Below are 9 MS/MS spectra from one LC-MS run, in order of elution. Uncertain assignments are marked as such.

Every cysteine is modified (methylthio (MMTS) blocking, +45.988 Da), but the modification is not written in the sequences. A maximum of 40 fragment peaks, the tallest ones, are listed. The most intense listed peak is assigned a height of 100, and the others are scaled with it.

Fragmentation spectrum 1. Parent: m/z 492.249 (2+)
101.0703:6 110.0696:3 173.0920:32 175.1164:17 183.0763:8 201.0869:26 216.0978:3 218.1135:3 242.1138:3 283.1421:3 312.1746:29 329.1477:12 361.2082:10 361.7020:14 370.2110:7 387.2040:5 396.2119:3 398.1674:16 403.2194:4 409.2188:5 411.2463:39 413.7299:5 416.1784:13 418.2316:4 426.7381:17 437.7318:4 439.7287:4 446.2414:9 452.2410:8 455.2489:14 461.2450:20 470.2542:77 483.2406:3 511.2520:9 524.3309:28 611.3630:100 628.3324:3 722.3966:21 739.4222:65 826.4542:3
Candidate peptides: none found

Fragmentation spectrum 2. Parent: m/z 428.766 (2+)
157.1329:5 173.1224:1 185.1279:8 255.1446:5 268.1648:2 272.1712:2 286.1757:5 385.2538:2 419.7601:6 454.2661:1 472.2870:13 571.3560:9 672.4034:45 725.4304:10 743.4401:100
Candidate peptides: {"ALTSVLPR": "75%", "LATSVLPR": "5%", "ALTVSLPR": "5%"}
Peak annotations for the leading candidate:
* 157.13 = a2
* 185.13 = b2
* 255.14 = y2-NH3
* 268.16 = b3-H2O
* 272.17 = y2
* 286.18 = b3
* 385.25 = y3
* 419.76 = precursor-H2O(2+)
* 454.27 = b5-H2O
* 571.36 = y5
* 672.40 = y6

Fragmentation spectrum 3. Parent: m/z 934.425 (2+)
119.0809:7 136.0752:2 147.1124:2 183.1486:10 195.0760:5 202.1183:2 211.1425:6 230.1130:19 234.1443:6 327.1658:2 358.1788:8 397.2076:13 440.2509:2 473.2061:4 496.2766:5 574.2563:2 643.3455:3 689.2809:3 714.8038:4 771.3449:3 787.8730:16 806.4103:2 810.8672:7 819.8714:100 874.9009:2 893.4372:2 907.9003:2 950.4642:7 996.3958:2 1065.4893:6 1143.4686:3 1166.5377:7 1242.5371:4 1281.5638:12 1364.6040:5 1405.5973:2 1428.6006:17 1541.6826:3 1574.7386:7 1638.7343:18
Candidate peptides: not identified

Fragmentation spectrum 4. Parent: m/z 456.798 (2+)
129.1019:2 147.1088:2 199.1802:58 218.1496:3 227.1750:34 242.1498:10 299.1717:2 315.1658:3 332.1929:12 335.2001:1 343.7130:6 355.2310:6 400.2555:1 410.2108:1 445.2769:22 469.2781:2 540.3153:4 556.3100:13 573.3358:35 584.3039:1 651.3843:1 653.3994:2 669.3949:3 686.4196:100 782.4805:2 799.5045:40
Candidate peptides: {"ILIQLNAK": "98%"}
Formula: C42H77N11O11; Backbone bonds with an ion: 6 of 7
Peak annotations:
* 129.10 = y1-H2O
* 199.18 = a2
* 218.15 = y2
* 227.18 = b2
* 242.15 = int IQ
* 299.17 = int LNA
* 315.17 = y3-NH3
* 332.19 = y3
* 335.20 = y6-NH3(2+)
* 343.71 = y6(2+)
* 355.23 = int LIQ
* 400.26 = y7(2+)
* 445.28 = y4
* 469.28 = int IQLN
* 556.31 = y5-NH3
* 573.34 = y5
* 669.39 = y6-NH3
* 686.42 = y6
* 782.48 = y7-NH3
* 799.50 = y7

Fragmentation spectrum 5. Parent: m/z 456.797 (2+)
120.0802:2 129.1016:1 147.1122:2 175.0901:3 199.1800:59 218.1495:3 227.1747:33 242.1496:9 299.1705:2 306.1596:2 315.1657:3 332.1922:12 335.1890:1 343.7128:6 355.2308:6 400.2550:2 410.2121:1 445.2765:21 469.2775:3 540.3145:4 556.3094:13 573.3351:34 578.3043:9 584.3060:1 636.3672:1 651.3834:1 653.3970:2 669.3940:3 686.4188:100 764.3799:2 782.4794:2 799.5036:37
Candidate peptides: {"ILIQLNAK": "98%"}
Formula: C42H77N11O11; Backbone bonds with an ion: 7 of 7
Peak annotations:
* 129.10 = y1-H2O
* 147.11 = y1
* 199.18 = a2
* 218.15 = y2
* 227.17 = b2
* 242.15 = int IQ
* 299.17 = int LNA
* 315.17 = y3-NH3
* 332.19 = y3
* 343.71 = y6(2+)
* 355.23 = int LIQ
* 400.26 = y7(2+)
* 445.28 = y4
* 469.28 = int IQLN
* 556.31 = y5-NH3
* 573.34 = y5
* 669.39 = y6-NH3
* 686.42 = y6
* 782.48 = y7-NH3
* 799.50 = y7

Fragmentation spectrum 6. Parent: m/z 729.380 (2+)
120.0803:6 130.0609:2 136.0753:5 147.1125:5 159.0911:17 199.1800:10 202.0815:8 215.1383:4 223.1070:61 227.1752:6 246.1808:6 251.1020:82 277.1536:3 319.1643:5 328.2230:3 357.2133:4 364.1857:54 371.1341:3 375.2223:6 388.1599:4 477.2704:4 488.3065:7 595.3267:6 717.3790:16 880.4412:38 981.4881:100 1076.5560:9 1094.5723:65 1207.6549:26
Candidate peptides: {"SYIIALSGYDDLK": "90%"}
Formula: C67H104N14O22; Backbone bonds with an ion: 5 of 12
Peak annotations:
* 136.08 = imm Y
* 147.11 = y1
* 199.18 = int II-CO
* 223.11 = a2
* 227.18 = int II
* 251.10 = b2
* 277.15 = int YI
* 357.21 = y3-H2O
* 364.19 = b3
* 375.22 = y3
* 477.27 = b4
* 595.33 = y11-H2O(2+)
* 981.49 = y9
* 1076.56 = y10-H2O
* 1094.57 = y10
* 1207.65 = y11

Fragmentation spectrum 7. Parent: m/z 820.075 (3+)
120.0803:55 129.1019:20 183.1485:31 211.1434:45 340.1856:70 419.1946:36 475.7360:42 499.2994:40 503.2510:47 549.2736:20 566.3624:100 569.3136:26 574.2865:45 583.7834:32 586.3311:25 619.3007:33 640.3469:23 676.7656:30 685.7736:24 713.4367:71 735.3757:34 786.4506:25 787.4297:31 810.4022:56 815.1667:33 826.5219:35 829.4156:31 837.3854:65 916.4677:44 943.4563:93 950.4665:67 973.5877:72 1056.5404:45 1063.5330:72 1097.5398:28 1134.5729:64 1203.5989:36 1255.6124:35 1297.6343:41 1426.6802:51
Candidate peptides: {"HSQQLNEIFSAFLNDQSPQVR": "90%"}
Formula: C107H164N32O35; Backbone bonds with an ion: 9 of 20
Peak annotations:
* 120.08 = imm F
* 419.19 = b7(2+)
* 475.74 = b8(2+)
* 499.30 = y4
* 549.27 = b9(2+)
* 583.78 = b10-H2O(2+)
* 586.33 = y5
* 619.30 = b11-H2O(2+)
* 829.42 = y7
* 837.39 = b7
* 943.46 = y8
* 950.47 = b8
* 1056.54 = y9
* 1097.54 = b9
* 1203.60 = y10
* 1255.61 = b11

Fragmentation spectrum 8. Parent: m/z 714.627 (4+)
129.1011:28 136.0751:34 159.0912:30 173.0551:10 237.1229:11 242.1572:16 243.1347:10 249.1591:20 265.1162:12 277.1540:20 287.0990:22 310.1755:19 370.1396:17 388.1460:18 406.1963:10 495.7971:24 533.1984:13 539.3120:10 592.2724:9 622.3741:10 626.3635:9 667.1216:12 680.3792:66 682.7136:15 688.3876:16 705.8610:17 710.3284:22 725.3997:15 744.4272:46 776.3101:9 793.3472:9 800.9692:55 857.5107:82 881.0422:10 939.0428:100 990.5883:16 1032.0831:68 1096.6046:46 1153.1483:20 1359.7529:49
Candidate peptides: no reliable match

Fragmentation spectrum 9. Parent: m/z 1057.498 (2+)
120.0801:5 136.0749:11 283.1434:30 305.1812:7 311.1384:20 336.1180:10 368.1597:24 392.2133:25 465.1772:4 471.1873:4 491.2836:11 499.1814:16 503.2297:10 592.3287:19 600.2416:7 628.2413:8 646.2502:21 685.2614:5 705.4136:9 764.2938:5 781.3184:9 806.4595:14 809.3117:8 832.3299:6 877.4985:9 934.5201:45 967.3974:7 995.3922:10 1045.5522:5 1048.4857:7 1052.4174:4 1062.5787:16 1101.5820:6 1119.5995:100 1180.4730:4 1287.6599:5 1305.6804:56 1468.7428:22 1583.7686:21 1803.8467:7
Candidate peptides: not identified

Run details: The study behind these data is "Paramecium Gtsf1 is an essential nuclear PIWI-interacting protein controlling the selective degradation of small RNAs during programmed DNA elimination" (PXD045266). This sample is of Paramecium triaurelia origin. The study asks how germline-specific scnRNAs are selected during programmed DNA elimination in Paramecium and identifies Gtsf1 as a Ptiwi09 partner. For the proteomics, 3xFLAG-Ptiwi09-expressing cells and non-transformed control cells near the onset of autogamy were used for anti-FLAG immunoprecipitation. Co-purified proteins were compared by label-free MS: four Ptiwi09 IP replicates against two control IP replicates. Digest: trypsin. What were the spectra measured on? LTQ Orbitrap Elite.